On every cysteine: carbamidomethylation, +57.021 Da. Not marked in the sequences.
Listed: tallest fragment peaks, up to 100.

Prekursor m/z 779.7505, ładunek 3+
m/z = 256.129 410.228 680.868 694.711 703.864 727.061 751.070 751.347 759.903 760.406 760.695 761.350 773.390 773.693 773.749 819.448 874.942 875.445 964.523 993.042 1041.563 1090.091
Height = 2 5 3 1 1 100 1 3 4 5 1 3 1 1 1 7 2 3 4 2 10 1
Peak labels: 256.13 -> b3; 410.23 -> y8(2+); 694.71 -> y20(3+); 727.06 -> y21(3+); 759.90 -> b15(2+); 760.41 -> b15(2+)+i; 773.75 -> p-H2O(3+); 819.45 -> y8; 964.52 -> y18(2+); 993.04 -> y19(2+); 1041.56 -> y20(2+); 1090.09 -> y21(2+)
Best match: SAPPGPAWRPPGPHLPPAPGQPR
Probability: 0.60
Measured neutral mass: 2336.230 Da

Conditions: Conditions of this sample: run type: standard. The spectra were recorded with HCD fragmentation. These are synthetic peptides, not a digest.